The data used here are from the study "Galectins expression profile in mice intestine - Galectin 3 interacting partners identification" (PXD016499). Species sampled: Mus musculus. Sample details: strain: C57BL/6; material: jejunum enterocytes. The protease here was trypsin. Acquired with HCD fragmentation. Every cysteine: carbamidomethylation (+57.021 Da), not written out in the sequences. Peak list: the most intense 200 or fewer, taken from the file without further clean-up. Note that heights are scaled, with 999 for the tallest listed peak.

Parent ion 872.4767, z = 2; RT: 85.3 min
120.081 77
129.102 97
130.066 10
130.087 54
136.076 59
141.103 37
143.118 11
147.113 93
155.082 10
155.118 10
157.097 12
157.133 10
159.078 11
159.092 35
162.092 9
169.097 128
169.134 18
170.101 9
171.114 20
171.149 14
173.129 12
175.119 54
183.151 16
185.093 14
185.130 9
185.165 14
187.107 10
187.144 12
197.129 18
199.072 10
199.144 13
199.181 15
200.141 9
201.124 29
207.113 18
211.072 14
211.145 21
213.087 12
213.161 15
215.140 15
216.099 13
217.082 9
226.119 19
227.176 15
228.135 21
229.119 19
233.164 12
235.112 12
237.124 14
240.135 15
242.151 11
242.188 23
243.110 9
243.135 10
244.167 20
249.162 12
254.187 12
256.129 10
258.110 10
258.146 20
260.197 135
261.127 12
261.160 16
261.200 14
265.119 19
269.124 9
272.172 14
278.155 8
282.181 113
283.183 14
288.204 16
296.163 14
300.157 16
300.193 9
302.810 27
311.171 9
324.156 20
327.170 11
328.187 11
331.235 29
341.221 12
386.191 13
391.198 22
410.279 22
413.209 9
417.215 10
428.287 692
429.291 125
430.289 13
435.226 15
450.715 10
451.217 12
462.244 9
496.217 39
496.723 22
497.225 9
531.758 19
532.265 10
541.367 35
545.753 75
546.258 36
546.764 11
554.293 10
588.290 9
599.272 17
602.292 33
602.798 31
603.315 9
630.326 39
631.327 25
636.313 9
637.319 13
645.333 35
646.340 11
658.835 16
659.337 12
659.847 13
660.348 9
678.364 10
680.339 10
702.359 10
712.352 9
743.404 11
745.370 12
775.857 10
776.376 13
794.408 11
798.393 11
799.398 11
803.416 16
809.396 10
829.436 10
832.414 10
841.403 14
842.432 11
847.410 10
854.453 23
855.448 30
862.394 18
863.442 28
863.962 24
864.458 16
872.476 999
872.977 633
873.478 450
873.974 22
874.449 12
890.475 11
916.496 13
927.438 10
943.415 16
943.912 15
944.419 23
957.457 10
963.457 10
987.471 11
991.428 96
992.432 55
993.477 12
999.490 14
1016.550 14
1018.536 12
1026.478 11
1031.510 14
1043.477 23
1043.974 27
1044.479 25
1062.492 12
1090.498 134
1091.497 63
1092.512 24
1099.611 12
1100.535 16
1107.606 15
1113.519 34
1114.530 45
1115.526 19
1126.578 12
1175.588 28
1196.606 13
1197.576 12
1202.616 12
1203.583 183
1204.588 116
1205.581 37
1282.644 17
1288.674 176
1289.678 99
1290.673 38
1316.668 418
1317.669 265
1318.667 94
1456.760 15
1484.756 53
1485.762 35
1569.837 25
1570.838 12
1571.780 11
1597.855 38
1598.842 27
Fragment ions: nothing assigned
Proposed peptides: none found
Precursor neutral mass: 1742.939 Da